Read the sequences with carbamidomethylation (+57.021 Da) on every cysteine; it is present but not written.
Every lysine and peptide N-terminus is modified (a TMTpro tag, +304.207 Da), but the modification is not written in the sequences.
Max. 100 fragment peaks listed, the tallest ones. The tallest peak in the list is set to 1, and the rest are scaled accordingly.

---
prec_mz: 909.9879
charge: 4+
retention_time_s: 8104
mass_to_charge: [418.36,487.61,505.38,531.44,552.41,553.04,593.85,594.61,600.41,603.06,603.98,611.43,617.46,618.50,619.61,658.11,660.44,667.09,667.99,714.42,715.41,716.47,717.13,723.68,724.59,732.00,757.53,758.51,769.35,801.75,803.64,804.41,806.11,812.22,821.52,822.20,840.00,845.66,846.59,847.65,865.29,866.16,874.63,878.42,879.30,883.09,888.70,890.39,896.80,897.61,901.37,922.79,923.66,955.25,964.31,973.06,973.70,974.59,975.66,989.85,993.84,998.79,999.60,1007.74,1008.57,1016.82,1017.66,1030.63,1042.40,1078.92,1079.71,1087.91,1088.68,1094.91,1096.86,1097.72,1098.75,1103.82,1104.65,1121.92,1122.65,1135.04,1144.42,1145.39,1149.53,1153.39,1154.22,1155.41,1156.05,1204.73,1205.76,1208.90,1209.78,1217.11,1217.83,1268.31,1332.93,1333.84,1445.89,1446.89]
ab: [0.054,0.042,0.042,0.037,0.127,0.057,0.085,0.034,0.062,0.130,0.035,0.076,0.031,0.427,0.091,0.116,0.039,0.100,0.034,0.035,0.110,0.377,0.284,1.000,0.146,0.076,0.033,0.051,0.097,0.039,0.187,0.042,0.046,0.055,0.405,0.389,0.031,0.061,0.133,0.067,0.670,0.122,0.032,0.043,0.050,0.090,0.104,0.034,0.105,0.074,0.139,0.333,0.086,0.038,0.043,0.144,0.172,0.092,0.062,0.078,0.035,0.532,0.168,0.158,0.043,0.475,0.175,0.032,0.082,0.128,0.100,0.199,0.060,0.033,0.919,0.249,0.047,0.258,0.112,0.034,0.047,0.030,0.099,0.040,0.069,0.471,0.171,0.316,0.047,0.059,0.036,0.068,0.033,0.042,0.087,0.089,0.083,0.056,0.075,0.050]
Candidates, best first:
- LSLPMQETQLCSTDSPLPLEKEEQVR 99%
Elemental formula: C144[13C]14H264N36[15N]4O52S2; Matched intensity: 54%; Bond coverage: 17 of 25; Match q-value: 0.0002; From protein: Golgin subfamily A member 3 (GOLGA3, Q08378); Location: 126-151; Species: Homo sapiens; Stretches of unproven order: Q6-E7, P16-L17, P18-K21, E23-R26
Peak identities: y4 = 531.44, y5 = 660.44, y9++ = 716.47, y11++ = 821.52, y12++ = 865.29, y13++ = 922.79, y14++ = 973.06, y15++ = 1016.82, y16++ = 1096.86, y17++ = 1153.39, y17+++ = 769.35, y18++ = 1217.11, b1 = 418.36, b2 = 505.38, b3 = 618.50, b4 = 715.41, b5 = 846.59, b7++ = 552.41, b10 = 1445.89, b10++ = 723.68, b11++ = 803.64, b15++ = 998.79, b3-H2O = 600.41, y20+++ or b13-H2O++ = 888.70, b17++ or b7 = 1103.82, b3 isotope = 619.61, b5 isotope = 847.65, b10 isotope = 1446.89

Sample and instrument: Species sampled: Homo sapiens. Recorded for this sample: strain: HEK293A; material: cells; extract: streptavidin pulldown of biotinylated proteins; multiplexed conditions: Galphaq(Q209L)-TurboID, Galphaq(wild type)-TurboID, TurboID-CaaX control. The sample was digested using trypsin. Data were collected with CID fragmentation on Orbitrap Fusion. Low-resolution MS/MS; allow 0.5 m/z on fragment masses.